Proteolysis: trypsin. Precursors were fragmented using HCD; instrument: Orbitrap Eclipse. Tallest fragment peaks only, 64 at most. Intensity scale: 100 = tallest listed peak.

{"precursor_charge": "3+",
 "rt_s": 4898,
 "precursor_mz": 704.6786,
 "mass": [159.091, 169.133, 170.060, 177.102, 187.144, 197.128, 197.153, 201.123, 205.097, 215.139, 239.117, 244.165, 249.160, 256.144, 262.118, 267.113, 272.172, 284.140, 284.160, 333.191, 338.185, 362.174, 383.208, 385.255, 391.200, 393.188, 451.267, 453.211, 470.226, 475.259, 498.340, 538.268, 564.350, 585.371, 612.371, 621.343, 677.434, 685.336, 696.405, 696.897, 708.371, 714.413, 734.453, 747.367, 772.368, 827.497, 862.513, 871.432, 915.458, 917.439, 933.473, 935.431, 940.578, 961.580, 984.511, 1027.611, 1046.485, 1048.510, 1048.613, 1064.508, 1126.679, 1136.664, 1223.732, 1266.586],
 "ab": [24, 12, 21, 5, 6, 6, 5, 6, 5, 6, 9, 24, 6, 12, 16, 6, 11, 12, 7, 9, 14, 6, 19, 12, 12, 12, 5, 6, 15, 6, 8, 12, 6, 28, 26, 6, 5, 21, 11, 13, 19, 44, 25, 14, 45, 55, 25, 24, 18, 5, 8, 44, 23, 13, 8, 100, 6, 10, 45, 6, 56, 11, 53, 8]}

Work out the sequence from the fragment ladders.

The neutral mass of the precursor (m/z 704.6786, 3+) is 2111.014 Da.

With water plus a proton (19.018) as the starting point, the y ladder from the C-terminus reads:
y2 244.165: +225.147 = a gap consistent with K + P
y3 391.200: +147.035 = M(+15.99)
y4 538.268: +147.068 = F
y5 685.336: +147.068 = F
y6 772.368: +87.032 = S
y7 935.431: +163.063 = Y
y8 1048.510: +113.079 = L/I
y10 1266.586: +218.076 = a gap consistent with A + M(+15.99), or M + S
The last y ion falls 845.44 short of MH+, which corresponds to residues not identified by this step

b ions in order from the N-terminus, measured from a proton (1.007):
b2 215.139: +214.132 = a gap consistent with L/I + T
b3 362.174: +147.035 = M(+15.99)
b4 475.259: +113.085 = L/I
b? 747.367: +272.108 = residues not identified by this step
b? 933.473: +186.106 = a gap consistent with S + V
b? 1064.508: +131.035 = M

Joining the ladders at b 747.367 and y 1266.586: 99.08 = V
Joining the ladders at b 933.473 and y 1266.586: 87.03 = S

So far the sequence reads [214.132 Da]M[+15.9949]L[272.108 Da]VSMLYSFFM[+15.9949][225.147 Da], with masses in place of the unread parts. Read L as L or I.

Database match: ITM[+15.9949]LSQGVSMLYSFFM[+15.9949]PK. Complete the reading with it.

214.132: IT, 214.132 by calculation
272.108: SQG, 272.112 by calculation
225.147: PK, 225.148 by calculation
Calculated mass 2111.014 Da; observed 2111.014 Da.

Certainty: 99%
Assigned peaks:
a2	187.144
b2-H2O	197.128
b2	215.139
y2	244.165
b3	362.174
y3	391.200
b4	475.259
y4	538.268
y5	685.336
y6-CH4SO	708.371
b7	747.367
y6	772.368
y7-CH4SO	871.432
b9-H2O	915.458
b9	933.473
y7	935.431
y8-CH4SO	984.511
y8	1048.510
b10	1064.508
y10	1266.586
Further peaks fit a co-eluting peptide: WPVSLLESILPR, charge 2, m/z 705.41; its peaks: y2 272.172, b2 284.140, b3 383.208, y3 385.255, y4 498.340, y5 585.371, b6 696.405, y6 714.413, y7 827.497, y8 940.578, y9 1027.611, y10 1126.679, y11 1223.732